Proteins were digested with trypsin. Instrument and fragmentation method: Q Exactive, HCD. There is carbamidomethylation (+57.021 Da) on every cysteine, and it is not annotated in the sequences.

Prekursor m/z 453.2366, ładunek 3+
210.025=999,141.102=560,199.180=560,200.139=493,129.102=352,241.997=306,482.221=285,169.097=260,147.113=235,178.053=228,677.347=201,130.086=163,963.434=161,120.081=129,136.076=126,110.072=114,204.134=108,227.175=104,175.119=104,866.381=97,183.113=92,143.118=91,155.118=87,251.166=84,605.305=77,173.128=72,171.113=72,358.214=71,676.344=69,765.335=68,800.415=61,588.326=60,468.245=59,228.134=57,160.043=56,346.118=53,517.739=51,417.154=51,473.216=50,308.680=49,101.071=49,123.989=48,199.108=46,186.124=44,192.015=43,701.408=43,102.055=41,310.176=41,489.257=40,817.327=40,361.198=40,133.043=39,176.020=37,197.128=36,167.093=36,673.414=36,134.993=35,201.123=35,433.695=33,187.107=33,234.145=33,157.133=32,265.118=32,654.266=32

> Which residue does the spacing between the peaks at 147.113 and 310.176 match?
Gap of 163.063 observed, consistent with residue mass 163.063 for tyrosine (Y).

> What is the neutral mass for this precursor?
Computed: 1356.688 Da. Method: (m/z − 1.00728) × 3.

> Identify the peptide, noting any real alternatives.
1. IIPAPTCHGTYK - confident, 99%

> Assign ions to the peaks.
110.072 imm(H), 129.102 y(1)-H2O, 130.086 y(1)-NH3, 133.043 imm(C(cam)), 136.076 imm(Y), 147.113 y(1), 199.180 a(2), 227.175 b(2), 310.176 y(2), 433.695 y(7)(2+), 468.245 y(4), 473.216 y(8)-H2O(2+), 482.221 y(8)(2+), 517.739 y(9)(2+), 605.305 y(5), 654.266 internal PTCHGT, 765.335 y(6), 866.381 y(7), 963.434 y(8)